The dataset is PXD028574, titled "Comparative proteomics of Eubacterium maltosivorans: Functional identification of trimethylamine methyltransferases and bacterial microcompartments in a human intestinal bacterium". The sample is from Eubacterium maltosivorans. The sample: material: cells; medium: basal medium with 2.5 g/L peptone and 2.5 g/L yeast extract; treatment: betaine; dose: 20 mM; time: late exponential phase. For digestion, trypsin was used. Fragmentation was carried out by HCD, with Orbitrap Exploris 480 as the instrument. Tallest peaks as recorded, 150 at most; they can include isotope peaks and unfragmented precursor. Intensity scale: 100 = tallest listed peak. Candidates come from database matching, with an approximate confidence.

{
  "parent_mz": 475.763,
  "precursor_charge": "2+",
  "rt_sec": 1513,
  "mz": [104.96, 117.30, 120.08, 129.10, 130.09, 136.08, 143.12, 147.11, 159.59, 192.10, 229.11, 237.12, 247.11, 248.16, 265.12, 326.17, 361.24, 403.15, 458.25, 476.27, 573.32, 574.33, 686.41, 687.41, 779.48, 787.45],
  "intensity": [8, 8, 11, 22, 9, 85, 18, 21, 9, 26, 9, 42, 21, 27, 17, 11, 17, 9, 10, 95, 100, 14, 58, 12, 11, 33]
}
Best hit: YTLPDLTK (very strong)
Mods: none
Molecular formula: C44H71N9O14
Calculated monoisotopic mass: 949.5120 Da
Share of listed intensity explained: 71%
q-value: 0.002
From protein: Trimethylamine methyltransferase (CPZ25_013865, A0A4P9C9U6)
Position in protein: 462-469
Species: Eubacterium maltosivorans
Specificity: one end was not made by the enzyme
Matched peaks:
y1-H2O: 129.10
y1-NH3: 130.09
immonium Y: 136.08
y1: 147.11
a2: 237.12
b2-H2O: 247.11
y2: 248.16
b2: 265.12
internal LPD: 326.17
y3: 361.24
y4-H2O: 458.25
y5: 573.32
y5 13C: 574.33
y6: 686.41
y6 13C: 687.41
y7: 787.45